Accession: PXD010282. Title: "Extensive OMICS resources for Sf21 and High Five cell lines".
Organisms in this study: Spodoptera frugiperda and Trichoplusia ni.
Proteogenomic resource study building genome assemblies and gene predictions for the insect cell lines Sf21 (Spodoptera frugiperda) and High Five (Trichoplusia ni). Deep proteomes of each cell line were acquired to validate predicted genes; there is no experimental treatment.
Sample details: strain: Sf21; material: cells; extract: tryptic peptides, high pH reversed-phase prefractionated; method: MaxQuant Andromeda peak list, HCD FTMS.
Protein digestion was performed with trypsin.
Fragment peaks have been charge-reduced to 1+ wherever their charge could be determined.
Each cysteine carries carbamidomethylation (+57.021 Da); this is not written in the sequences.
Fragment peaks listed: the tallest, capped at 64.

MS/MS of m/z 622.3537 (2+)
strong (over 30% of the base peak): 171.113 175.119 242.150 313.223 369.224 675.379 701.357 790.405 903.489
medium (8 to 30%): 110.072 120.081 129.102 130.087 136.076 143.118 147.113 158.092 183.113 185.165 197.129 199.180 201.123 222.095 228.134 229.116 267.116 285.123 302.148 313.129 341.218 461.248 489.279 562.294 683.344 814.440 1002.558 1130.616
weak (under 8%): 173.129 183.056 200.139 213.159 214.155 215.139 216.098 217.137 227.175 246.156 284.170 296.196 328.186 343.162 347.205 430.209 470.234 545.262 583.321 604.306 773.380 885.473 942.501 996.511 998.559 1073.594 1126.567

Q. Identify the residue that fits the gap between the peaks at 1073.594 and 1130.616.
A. Observed difference: 57.022. Matching residue: glycine (G). Residue mass: 57.021.

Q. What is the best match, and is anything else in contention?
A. LGAVIDLTNTAR, probability 0.99

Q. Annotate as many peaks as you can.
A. y1 at 175.119; y2 at 246.156; y3 at 347.205; y4 at 461.248; y5 at 562.294; y6 at 675.379; y7 at 790.405; y8 at 903.489; y9 at 1002.558; y10 at 1073.594; y11 at 1130.616; b2 at 171.113; b3 at 242.150; b4 at 341.218; b10 at 998.559; y1-NH3 at 158.092; y5-NH3 at 545.262; y7-NH3 at 773.380; y8-H2O at 885.473; a2 at 143.118; a3 at 214.155; a4 at 313.223; VI-CO internal at 185.165; LT-H2O internal at 197.129; VI internal at 213.159; LT internal at 215.139; TN internal at 216.098; GAV internal at 228.134; VID internal at 328.186